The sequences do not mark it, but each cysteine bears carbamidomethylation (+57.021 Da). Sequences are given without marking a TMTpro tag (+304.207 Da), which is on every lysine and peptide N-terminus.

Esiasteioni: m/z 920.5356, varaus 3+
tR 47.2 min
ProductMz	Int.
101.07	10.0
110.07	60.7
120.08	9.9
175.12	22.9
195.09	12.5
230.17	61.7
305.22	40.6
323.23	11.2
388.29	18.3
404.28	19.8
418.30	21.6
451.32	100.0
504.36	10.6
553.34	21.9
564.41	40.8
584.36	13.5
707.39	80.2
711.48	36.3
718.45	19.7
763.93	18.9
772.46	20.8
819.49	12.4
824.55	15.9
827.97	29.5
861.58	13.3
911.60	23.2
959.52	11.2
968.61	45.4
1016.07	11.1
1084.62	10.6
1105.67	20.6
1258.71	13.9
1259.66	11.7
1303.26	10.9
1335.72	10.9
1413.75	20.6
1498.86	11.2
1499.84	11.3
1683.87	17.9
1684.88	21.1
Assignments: {"101.07": "imm. Q", "110.07": "imm. H", "120.08": "imm. F", "195.09": "int(HG)", "305.22": "whole tag", "418.30": "b1", "451.32": "y1", "553.34": "y7^2", "564.41": "y2", "584.36": "b5^2", "707.39": "b7^2", "711.48": "y3", "763.93": "b8^2", "824.55": "y4", "827.97": "b9^2", "911.60": "y5", "959.52": "b12-H2O^2", "968.61": "y6", "1016.07": "b13-H2O^2", "1105.67": "y7", "1413.75": "b7"}
Top hit: LKGEMMDLQHGSLFLK, 99%
Mods: only the fixed ones
Theoretical neutral mass: 2758.5695 Da
Precursor error: +5.6 ppm
Bonds covered: 11 of 15
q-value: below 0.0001
Species: Mus musculus
Observed mass: 2758.585 Da
Order taken from the database: K2-M5, M6-D7

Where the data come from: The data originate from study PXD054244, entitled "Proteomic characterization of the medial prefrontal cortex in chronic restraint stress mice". The sample is from Mus musculus. The sample: material: medial prefrontal cortex. Protease used: trypsin. Which instrument? Orbitrap Fusion Lumos.